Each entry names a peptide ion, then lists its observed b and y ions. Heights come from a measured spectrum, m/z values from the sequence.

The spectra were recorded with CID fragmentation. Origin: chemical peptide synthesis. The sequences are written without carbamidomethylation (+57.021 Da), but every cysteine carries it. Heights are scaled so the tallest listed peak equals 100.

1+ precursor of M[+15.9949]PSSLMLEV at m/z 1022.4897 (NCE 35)
360.2129	1	y3
419.1595	1	b4
532.2436	6	b5
604.3375	1	y5
663.2841	21	b6
691.3695	2	y6
776.3681	40	b7
778.4015	2	y7
875.4543	1	y8
905.4107	100	b8

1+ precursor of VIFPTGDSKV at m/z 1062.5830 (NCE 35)
333.2133	4	y3
360.2282	1	b3
448.2402	2	y4
457.2809	1	b4
505.2617	7	y5
558.3286	1	b5
606.3093	4	y6
615.3501	2	b6
703.3621	100	y7
730.3770	12	b7
817.4091	7	b8
850.4305	92	y8
945.5040	14	b9
963.5146	12	y9

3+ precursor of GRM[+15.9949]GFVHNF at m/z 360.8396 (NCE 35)
166.0863	11	y1
181.0863	2	b3^2
209.0977	1	y3^2
209.5970	4	b4^2
214.1299	3	b2
258.6319	7	y4^2
280.1292	3	y2
283.1312	78	b5^2
332.6654	20	b6^2
361.1653	1	b3
401.1949	5	b7^2
417.1881	17	y3
418.1867	9	b4
434.1945	3	y7^2
458.2163	48	b8^2
512.2451	1	y8^2
516.2565	100	y4
565.2551	5	b5
663.3250	3	y5
664.3235	2	b6
720.3464	1	y6
801.3824	1	b7

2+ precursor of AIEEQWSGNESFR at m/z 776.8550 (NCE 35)
314.1711	17	b3
322.1874	14	y2
355.1668	6	y6^2
398.6828	9	y7^2
409.2194	40	y3
443.2137	31	b4
491.7225	9	y8^2
538.2620	22	y4
571.2722	54	b5
620.2731	23	y10^2
652.3049	23	y5
684.7944	42	y11^2
709.3264	80	y6
741.3364	71	y12^2
757.3515	71	b6
796.3584	100	y7
844.3835	22	b7
901.4050	6	b8
982.4377	92	y8
1015.4479	15	b9
1110.4963	33	y9
1144.4906	17	b10
1231.5226	18	b11
1239.5389	17	y10
1368.5815	6	y11
1378.5909	21	b12

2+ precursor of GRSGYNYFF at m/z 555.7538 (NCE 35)
166.0863	12	y1
214.1299	1	b2
261.1270	1	b5^2
301.1619	1	b3
313.1547	32	y2
318.1484	1	b6^2
358.1833	1	b4
399.6801	8	b7^2
473.2143	100	b8^2
476.2180	3	y3
521.2466	3	b5
527.2430	6	y8^2
590.2609	2	y4
635.2896	5	b6
753.3243	1	y5
798.3529	48	b7
810.3457	1	y6
897.3777	2	y7
945.4213	51	b8

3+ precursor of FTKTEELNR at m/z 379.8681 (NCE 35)
145.0846	1	y2^2
175.1190	26	y1
189.1128	1	b3^2
201.6266	5	y3^2
249.1234	13	b2
266.1479	7	y4^2
289.1619	25	y2
304.1579	16	b5^2
368.6792	90	b6^2
377.2183	1	b3
402.2459	39	y3
425.2213	18	b7^2
445.2405	67	y7^2
478.2660	6	b4
482.2427	12	b8^2
495.7644	100	y8^2
531.2885	18	y4
607.3086	5	b5
660.3311	1	y5
736.3512	6	b6
761.3788	5	y6
849.4352	1	b7

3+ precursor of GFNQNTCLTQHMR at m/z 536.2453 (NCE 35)
175.1190	1	y1
205.0972	7	b2
222.1128	1	y3^2
286.1421	1	y4^2
306.1594	1	y2
319.1401	2	b3
336.6660	1	y5^2
393.2080	2	y6^2
443.2184	5	y3
447.1987	2	b4
473.2233	4	y7^2
523.7471	11	y8^2
561.2416	1	b5
571.2769	1	y4
580.7686	20	y9^2
644.7979	20	y10^2
651.2882	2	b11^2
672.3246	3	y5
701.8193	100	y11^2
716.8085	1	b12^2
775.3536	1	y12^2
785.4087	1	y6
822.3199	1	b7
935.4040	1	b8
945.4393	1	y7
1046.4869	1	y8
1164.5103	1	b10

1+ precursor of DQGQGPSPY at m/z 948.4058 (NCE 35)
279.1339	12	y2
301.1143	1	b3
366.1660	2	y3
429.1729	8	b4
463.2187	14	y4
486.1943	6	b5
520.2402	60	y5
583.2471	1	b6
648.2988	18	y6
670.2791	48	b7
705.3203	100	y7
767.3318	12	b8
833.3788	17	y8

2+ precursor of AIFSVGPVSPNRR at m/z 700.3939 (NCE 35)
331.2201	6	y2
332.1969	8	b3
364.7117	1	y6^2
413.2381	18	y7^2
419.2289	25	b4
441.7488	33	y8^2
445.2630	2	y3
491.2831	28	y9^2
518.2973	5	b5
534.7991	22	y10^2
542.3157	14	y4
575.3188	6	b6
608.3333	100	y11^2
613.3380	27	b12^2
629.3478	15	y5
664.8753	18	y12^2
672.3715	11	b7
728.4162	3	y6
771.4399	3	b8
825.4689	25	y7
858.4720	4	b9
882.4904	34	y8
955.5247	1	b10
981.5588	46	y9
1068.5908	7	y10
1069.5676	3	b11
1215.6593	11	y11
1225.6688	40	b12